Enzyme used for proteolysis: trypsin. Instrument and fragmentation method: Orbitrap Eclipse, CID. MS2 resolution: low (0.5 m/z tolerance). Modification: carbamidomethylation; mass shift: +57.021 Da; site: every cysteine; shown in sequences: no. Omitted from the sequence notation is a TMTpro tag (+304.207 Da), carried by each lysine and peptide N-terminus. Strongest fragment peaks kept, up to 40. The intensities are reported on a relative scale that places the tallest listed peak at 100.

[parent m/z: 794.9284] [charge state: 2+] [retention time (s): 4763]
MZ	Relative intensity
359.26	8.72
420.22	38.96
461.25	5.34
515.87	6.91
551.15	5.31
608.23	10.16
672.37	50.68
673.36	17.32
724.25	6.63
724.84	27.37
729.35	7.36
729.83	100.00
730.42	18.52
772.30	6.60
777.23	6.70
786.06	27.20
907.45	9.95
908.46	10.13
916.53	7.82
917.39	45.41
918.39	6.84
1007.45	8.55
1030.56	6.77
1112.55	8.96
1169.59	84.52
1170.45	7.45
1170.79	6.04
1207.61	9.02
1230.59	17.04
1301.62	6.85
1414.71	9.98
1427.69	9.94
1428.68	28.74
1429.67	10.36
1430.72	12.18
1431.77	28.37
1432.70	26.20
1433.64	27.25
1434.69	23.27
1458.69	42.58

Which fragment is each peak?
359.26 (y3 +AIR), 672.37 (y6 +LAE), 916.53 (y8 +ED), 1112.55 (y10 +PV), 1169.59 (y11 +G), 420.22 (b1 +D), 673.36 (b4 +GPV), 917.39 (b6 +ED), 1030.56 (b7 +L), 1230.59 (b9 +AE), 1301.62 (b10 +A), 1414.71 (b11 +I), 786.06 (parent-H2O^2+), 918.39 (b6 isotope), 1170.45 (y11 isotope)

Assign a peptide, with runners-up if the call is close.
DGPVEDLAEAIR (very high, 99%)

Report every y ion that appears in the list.
y3, y6, y8, y10 and y11.